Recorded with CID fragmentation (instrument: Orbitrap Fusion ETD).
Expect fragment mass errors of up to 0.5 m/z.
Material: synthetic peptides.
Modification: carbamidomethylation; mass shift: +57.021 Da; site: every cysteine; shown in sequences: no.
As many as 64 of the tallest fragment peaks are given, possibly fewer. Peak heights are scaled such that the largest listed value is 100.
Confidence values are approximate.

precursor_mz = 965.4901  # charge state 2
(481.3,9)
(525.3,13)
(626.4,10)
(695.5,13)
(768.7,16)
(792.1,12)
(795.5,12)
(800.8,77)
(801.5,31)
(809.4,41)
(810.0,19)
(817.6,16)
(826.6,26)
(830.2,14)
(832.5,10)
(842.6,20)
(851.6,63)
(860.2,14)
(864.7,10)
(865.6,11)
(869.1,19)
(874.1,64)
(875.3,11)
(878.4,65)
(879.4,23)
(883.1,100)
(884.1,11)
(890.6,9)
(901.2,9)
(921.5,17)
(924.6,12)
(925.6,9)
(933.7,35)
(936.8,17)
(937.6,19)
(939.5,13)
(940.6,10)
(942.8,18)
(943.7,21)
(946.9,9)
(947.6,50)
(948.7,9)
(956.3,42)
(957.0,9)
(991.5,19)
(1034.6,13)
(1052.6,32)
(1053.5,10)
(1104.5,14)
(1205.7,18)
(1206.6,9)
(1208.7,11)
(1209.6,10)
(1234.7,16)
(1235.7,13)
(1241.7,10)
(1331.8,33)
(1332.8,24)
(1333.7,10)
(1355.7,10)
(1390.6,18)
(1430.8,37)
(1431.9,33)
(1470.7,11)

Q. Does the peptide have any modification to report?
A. Yes, this peptide carries oxidation on M12.

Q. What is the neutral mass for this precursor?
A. The calculation (m/z − 1.00728) × 2 returns 1928.966 Da.

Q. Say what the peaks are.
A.
878.4  y6
991.5  y7 +I
1104.5  y8 +L
1205.7  y9 +T
1333.7  y10 +Q
1390.6  y11 +G
851.6  y14 2+ +TPL
826.6  b8
939.5  b9 +L
1052.6  b10 +I
1208.7  b11 +R
1355.7  b12 +M(+15.99)
1470.7  b13 +D
883.1  b15 2+ +FF
921.5  b9-H2O
1034.6  b10-H2O
809.4  b8-NH3 or b14 2+
956.3  parent-H2O 2+
879.4  y6 isotope
1053.5  b10 isotope
1206.6  y9 isotope
1209.6  b11 isotope

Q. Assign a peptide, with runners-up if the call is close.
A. {"LDTPLGQTLIRM(+15.99)DFFF": "99%"}